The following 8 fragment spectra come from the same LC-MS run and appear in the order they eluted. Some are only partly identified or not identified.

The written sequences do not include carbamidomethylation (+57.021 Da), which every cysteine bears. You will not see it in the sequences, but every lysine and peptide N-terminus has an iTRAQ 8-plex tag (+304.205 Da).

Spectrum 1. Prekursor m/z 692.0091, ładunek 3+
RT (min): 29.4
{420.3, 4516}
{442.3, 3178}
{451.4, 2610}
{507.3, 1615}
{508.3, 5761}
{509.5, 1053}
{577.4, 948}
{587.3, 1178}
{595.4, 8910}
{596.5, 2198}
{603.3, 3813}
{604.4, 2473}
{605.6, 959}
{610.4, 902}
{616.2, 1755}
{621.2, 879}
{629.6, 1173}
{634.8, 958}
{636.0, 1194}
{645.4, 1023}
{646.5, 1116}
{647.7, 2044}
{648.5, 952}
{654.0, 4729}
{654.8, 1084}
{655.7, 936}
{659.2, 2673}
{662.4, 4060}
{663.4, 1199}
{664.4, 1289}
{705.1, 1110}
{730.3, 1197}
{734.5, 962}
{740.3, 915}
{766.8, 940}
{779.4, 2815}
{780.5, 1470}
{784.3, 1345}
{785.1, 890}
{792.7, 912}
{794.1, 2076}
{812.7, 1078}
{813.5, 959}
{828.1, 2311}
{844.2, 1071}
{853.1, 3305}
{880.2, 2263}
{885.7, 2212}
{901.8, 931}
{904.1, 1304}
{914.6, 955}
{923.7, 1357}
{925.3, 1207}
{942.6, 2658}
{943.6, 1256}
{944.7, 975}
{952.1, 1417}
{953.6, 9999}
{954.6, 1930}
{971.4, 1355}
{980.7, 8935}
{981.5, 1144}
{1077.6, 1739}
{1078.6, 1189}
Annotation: none made
Candidates: not identified

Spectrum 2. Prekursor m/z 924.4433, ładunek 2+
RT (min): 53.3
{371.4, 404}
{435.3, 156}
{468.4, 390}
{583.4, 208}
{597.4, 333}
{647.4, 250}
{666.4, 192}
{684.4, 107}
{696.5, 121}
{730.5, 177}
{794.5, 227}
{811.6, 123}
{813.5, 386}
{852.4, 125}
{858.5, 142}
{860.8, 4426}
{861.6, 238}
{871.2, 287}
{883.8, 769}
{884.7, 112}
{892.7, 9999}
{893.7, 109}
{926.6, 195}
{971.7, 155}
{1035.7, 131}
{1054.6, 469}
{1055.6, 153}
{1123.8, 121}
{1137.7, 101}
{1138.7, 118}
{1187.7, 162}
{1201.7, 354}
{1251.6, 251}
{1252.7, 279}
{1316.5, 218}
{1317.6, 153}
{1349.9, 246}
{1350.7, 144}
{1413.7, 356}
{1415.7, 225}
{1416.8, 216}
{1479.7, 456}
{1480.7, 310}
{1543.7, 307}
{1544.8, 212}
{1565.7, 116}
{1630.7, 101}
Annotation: 435.3 is y3+ | 468.4 is b1+ | 597.4 is b2+ | 647.4 is y5+ | 666.4 is b3-H2O+ | 794.5 is y6+ | 813.5 is b4+ | 926.6 is b5+ | 1054.6 is b6+ | 1055.6 is b6+ isotope | 1201.7 is b7+ | 1251.6 is y10+ | 1413.7 is b9+
Candidates:
1) YESELQM(ox)PDIM(ox)R - 90%
Matched intensity: 15% | Protein match: N-alpha-acetyltransferase 30 (Naa30, D3ZWS6) | Residues: 229-240

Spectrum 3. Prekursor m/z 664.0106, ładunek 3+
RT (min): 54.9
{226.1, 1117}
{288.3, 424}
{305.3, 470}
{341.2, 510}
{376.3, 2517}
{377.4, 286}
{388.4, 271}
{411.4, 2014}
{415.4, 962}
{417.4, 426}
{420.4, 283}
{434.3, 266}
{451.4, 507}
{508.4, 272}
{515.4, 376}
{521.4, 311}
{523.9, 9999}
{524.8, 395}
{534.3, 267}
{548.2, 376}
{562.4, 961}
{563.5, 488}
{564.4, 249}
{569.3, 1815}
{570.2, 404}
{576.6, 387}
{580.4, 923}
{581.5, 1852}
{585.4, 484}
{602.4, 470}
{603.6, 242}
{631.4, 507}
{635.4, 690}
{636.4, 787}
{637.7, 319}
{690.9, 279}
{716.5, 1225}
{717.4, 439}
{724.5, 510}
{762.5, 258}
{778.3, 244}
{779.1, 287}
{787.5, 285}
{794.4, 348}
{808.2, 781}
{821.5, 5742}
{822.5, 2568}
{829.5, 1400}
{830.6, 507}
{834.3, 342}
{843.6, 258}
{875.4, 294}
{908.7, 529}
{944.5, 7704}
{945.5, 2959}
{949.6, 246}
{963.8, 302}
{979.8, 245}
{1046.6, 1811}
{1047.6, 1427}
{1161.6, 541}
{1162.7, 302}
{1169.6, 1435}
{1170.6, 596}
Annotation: 288.3 is y2+ | 376.3 is b1+ | 377.4 is b1+ isotope | 411.4 is y7++ | 415.4 is b5++ | 417.4 is y3+ | 521.4 is b7++ | 523.9 is y9++ | 562.4 is y4-H2O+ | 580.4 is y4+ | 581.5 is y10++ | 602.4 is b3+ | 603.6 is b3+ isotope | 716.5 is b4+ | 717.4 is b4+ isotope | 724.5 is y6+ | 787.5 is b12++ | 821.5 is y7+ | 822.5 is y7+ isotope | 829.5 is b5+ | 830.6 is b5+ isotope | 908.7 is b14++ | 944.5 is b6+ | 945.5 is b6+ isotope | 949.6 is y8+ | 1046.6 is y9+ | 1047.6 is y9+ isotope | 1161.6 is y10+ | 1162.7 is y10+ isotope | 1169.6 is b8+ | 1170.6 is b8+ isotope
Candidates:
1) APENIDPQPGSYEIR - 99%
Matched intensity: 78%

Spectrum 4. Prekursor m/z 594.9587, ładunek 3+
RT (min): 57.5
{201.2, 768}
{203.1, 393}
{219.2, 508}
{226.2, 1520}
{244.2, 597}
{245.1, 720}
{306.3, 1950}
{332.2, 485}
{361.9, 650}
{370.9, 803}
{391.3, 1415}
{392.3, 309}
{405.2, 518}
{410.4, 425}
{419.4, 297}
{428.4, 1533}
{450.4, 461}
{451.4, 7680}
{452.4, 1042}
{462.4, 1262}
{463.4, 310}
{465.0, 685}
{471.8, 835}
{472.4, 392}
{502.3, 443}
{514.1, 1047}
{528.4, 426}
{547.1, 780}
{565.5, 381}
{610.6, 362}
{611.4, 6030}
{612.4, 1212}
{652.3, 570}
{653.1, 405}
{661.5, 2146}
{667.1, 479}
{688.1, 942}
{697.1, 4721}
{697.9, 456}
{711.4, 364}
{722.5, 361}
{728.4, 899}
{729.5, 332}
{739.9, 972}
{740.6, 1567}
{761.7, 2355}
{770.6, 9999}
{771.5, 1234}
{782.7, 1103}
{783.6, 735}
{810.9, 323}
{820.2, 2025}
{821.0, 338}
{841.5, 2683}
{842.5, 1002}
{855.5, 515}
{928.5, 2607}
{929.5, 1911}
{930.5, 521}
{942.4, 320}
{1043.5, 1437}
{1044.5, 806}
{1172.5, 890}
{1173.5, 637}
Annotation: none made
Candidates: unknown

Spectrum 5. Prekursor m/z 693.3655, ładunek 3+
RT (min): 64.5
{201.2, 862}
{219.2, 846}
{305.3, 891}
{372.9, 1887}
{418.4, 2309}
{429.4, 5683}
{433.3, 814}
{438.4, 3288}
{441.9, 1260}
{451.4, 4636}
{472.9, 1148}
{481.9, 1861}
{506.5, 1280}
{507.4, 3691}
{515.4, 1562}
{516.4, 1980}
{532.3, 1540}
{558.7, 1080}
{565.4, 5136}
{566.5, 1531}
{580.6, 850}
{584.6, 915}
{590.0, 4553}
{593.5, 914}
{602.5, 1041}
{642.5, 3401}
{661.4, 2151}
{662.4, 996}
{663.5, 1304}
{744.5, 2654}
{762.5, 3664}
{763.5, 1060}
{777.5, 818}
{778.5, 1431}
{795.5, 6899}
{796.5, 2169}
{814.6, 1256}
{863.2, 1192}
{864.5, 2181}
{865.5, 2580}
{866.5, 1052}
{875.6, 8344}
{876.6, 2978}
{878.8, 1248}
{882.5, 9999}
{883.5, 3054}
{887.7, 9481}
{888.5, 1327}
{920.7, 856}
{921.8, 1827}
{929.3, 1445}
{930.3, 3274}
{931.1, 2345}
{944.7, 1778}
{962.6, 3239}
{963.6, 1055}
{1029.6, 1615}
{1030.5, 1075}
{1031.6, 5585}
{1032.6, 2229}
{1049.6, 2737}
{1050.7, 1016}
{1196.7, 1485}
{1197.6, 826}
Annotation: 418.4 is b1+ | 433.3 is y1-H2O+ | 438.4 is b5++ | 441.9 is y5++ | 451.4 is y1+ | 472.9 is b6-H2O++ | 481.9 is b6++ | 506.5 is y6-H2O++ | 515.4 is y6++ or b2-NH3+ | 516.4 is b7-H2O++ | 532.3 is b2+ | 558.7 is y7++ | 565.4 is y2+ | 566.5 is y2+ isotope | 590.0 is b8-H2O++ | 593.5 is y8-H2O++ | 602.5 is y8++ | 642.5 is b9++ | 661.4 is b3+ | 744.5 is b4-H2O+ | 762.5 is b4+ | 763.5 is b4+ isotope | 777.5 is y4-H2O+ | 778.5 is y4-NH3+ | 795.5 is y4+ | 796.5 is y4+ isotope | 814.6 is b12++ | 864.5 is y5-H2O+ | 865.5 is y5-NH3+ | 866.5 is y5-NH3+ isotope | 875.6 is b5+ | 876.6 is b5+ isotope | 882.5 is y5+ | 883.5 is y5+ isotope | 962.6 is b6+ | 963.6 is b6+ isotope | 1029.6 is y6+ | 1030.5 is y6+ isotope | 1031.6 is b7-H2O+ | 1032.6 is b7-H2O+ isotope | 1049.6 is b7+ | 1050.7 is b7+ isotope | 1196.7 is b8+ | 1197.6 is b8+ isotope
Candidates:
1) LNETLSSFSDDNK - 99%
Matched intensity: 72% | Protein match: Ubiquitin carboxyl-terminal hydrolase 47 (Usp47, A0A8I6A571) | Residues: 1117-1129

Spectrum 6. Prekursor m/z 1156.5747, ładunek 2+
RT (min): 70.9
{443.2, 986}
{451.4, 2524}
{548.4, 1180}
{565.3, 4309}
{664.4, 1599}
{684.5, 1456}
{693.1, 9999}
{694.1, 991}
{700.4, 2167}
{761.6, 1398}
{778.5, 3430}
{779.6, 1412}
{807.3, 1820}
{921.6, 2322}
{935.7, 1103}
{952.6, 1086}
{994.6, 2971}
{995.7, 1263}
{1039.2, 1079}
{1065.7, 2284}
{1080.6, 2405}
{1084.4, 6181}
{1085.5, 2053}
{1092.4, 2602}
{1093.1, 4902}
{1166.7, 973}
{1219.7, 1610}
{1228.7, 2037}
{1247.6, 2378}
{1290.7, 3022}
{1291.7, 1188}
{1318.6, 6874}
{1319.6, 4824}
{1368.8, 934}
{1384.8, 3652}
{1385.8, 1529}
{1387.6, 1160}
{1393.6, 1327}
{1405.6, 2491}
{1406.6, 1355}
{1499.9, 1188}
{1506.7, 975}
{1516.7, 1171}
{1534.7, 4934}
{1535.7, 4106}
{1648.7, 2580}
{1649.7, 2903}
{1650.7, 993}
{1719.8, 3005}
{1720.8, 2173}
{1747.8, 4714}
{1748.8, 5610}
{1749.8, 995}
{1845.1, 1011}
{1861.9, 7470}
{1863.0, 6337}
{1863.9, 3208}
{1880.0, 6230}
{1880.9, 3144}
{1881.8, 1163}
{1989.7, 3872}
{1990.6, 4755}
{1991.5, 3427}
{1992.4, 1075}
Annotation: none made
Candidates: not identified

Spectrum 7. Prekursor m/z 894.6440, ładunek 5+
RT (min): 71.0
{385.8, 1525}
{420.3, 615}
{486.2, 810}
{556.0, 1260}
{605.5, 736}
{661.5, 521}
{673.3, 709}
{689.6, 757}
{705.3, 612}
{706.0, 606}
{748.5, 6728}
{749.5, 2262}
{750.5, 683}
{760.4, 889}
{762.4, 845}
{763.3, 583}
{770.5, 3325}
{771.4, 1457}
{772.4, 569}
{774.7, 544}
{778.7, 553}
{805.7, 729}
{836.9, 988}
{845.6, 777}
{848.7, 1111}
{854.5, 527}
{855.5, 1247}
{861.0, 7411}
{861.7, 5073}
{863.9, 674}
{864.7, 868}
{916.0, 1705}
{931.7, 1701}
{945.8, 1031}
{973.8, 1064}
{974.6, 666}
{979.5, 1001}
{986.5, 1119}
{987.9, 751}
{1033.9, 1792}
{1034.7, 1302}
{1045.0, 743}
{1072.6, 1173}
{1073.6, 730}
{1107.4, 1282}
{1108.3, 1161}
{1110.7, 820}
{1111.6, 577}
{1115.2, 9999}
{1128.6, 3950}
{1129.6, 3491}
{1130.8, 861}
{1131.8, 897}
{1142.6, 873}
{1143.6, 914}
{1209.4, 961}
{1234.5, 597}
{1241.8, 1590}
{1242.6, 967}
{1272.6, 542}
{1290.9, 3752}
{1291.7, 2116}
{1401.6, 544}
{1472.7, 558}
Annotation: 385.8 is y7++ | 605.5 is a3+ | 673.3 is y6+ | 748.5 is b4+ | 749.5 is b4+ isotope | 770.5 is y7+ | 771.4 is y7+ isotope | 845.6 is b5+ | 861.0 is y20+++ | 945.8 is b14++ | 1033.9 is y15++ | 1107.4 is y16++ | 1110.7 is b8-H2O+ | 1128.6 is b8+ | 1129.6 is b8+ isotope | 1290.9 is y20++
Candidates:
1) VQTDPPSVPICDLYPNGVFPKGQECEYPPTQDGR - 90%
Matched intensity: 42% | Protein match: Methionine aminopeptidase 2 (Metap2, P38062) | Residues: 111-144

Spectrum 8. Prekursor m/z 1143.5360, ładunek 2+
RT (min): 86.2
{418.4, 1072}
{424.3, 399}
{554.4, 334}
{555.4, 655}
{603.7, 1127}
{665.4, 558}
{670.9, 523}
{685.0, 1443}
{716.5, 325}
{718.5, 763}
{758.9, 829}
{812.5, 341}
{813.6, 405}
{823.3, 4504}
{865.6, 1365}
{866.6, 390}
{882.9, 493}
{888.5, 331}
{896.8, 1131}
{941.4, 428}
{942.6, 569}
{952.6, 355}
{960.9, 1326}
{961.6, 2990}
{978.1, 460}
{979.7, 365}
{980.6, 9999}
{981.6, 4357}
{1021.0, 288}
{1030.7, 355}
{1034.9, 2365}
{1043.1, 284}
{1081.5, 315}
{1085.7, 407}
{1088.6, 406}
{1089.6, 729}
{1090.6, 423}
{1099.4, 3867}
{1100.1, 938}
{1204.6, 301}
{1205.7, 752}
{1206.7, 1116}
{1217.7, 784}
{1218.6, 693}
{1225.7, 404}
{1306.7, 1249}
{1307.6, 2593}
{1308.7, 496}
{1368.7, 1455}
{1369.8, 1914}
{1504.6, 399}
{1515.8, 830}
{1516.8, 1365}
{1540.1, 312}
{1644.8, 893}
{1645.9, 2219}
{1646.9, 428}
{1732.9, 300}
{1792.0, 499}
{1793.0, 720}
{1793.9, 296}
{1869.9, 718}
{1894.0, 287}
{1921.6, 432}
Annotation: 418.4 is b1+ | 555.4 is b2+ | 603.7 is b7++ | 685.0 is b8++ | 718.5 is b3+ | 823.3 is b10++ | 865.6 is b4+ | 866.6 is b4+ isotope | 896.8 is b11++ | 952.6 is a5+ | 960.9 is b12++ | 980.6 is b5+ | 981.6 is b5+ isotope | 1081.5 is y8+ | 1099.4 is b14++ | 1205.7 is b7+ | 1306.7 is y10+ | 1368.7 is b8+ | 1515.8 is b9+ | 1644.8 is b10+ | 1792.0 is b11+
Candidates:
1) IHYFDPQYFEFEFEA - 99%
Matched intensity: 55% | Protein match: Eukaryotic translation initiation factor 3 subunit I (Eif3i, B0BNA7) | Residues: 311-325

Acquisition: The sample was prepared from Rattus rattus. Proteolysis: trypsin. Spectra from LTQ Orbitrap Velos, fragmentation method CID. The fragment scans are low resolution (about ±0.5 m/z).